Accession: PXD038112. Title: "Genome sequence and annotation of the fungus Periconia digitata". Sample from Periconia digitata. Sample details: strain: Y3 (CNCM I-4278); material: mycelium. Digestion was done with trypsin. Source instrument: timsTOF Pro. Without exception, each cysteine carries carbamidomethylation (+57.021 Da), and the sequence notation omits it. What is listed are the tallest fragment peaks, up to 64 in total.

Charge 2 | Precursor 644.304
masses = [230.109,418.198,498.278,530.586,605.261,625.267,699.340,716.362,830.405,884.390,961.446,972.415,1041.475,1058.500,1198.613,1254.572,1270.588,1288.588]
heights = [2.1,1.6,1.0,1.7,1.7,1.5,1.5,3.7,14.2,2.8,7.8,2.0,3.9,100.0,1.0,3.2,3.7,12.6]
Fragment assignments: {"y9": 1058.500, "y7": 830.405, "y8": 961.446, "y9-NH3": 1041.475, "y6": 716.362, "b2": 230.109, "y3": 418.198, "b6-H2O": 625.267, "y6-NH3": 699.340}
Best candidate: TQPMNANLQDR
Certainty: 99%
Lower-ranked matches: none in contention
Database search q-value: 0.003
Organism: Periconia digitata
Neutral mass: 1286.593 Da
Specificity: one end was not made by the enzyme